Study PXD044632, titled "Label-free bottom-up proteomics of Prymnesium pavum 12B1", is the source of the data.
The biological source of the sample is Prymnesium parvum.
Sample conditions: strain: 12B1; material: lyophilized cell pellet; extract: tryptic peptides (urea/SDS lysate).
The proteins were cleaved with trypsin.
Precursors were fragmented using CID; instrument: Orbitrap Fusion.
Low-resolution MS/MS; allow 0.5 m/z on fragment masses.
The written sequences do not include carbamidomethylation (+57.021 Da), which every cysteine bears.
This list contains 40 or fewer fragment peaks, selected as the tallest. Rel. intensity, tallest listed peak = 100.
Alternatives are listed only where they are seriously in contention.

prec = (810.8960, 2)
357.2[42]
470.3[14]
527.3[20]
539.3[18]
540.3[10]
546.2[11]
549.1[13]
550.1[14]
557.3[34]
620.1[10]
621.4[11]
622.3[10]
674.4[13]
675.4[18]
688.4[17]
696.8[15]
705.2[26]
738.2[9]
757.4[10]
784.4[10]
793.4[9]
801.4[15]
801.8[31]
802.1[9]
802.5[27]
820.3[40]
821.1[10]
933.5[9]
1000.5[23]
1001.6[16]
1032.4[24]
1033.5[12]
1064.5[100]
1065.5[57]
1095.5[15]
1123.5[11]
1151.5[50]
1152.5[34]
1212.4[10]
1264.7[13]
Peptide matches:
  VEQISPFPSDM(ox)VQK | 0.90
Molecular formula: C71H113N17O24S
Theoretical neutral mass: 1619.7865 Da
Error: -5.6 ppm
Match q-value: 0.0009
Source protein: 2-oxoglutarate dehydrogenase, mitochondrial (AB1Y20_005154, A0AB34J521)
Precursor neutral mass: 1619.777 Da
Order not shown by the fragments: V1-E2, P6-F7, P8-K14
Fragment matches:
357.2[42] b3
470.3[14] b4
527.3[20] ?
539.3[18] b5-H2O
540.3[10] ?
546.2[11] ?
549.1[13] ?
550.1[14] ?
557.3[34] b5
620.1[10] ?
621.4[11] ?
622.3[10] ?
674.4[13] ?
675.4[18] ?
688.4[17] ?
696.8[15] y12++
705.2[26] y6-H2O
738.2[9] ?
757.4[10] ?
784.4[10] b7-NH3
793.4[9] ?
801.4[15] b7
801.8[31] precursor-H2O++
802.1[9] ?
802.5[27] ?
820.3[40] y7
821.1[10] ?
933.5[9] ?
1000.5[23] ?
1001.6[16] ?
1032.4[24] ?
1033.5[12] ?
1064.5[100] y9
1065.5[57] y9 13C
1095.5[15] ?
1123.5[11] ?
1151.5[50] y10
1152.5[34] y10 13C
1212.4[10] ?
1264.7[13] y11